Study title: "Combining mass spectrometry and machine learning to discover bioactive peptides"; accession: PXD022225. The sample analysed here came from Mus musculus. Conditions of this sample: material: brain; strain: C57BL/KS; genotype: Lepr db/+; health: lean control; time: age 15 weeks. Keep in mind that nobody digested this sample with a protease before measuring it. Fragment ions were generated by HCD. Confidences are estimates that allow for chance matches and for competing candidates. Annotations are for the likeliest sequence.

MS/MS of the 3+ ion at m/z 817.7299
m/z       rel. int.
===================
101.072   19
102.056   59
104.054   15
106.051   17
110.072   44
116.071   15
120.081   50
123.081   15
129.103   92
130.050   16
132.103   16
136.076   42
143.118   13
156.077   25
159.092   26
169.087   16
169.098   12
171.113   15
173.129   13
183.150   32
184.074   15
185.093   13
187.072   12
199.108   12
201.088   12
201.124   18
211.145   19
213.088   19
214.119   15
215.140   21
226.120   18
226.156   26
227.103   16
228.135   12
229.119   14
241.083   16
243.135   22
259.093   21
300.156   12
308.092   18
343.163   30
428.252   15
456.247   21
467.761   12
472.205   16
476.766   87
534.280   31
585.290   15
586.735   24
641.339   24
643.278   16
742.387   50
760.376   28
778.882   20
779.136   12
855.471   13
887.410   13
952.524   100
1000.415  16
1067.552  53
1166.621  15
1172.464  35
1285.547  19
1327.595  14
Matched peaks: 156.077 [y1] | 641.339 [y5] | 742.387 [y6] | 855.471 [y7] | 952.524 [y8] | 476.766 [y8^2] | 1067.552 [y9] | 534.280 [y9^2] | 1166.621 [y10] | 760.376 [y19^3] | 1172.464 [b10] | 586.735 [b10^2] | 1285.547 [b11] | 643.278 [b11^2] | 467.761 [y8-H2O^2] | 102.056 [imm E] | 110.072 [imm H]
Best candidate: GDPKEEEEEELVDPLTTVREH, 0.90
PTMs: none
Calculated mass: 2450.1449 Da
Precursor mass error: +9.4 ppm
Backbone bonds with an ion: 9 of 20
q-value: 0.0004
From protein: Cytochrome b-c1 complex subunit 6, mitochondrial (Uqcrh, P99028)
Position in protein: 14-34
Taxon: Mus musculus
Precursor neutral mass: 2450.168 Da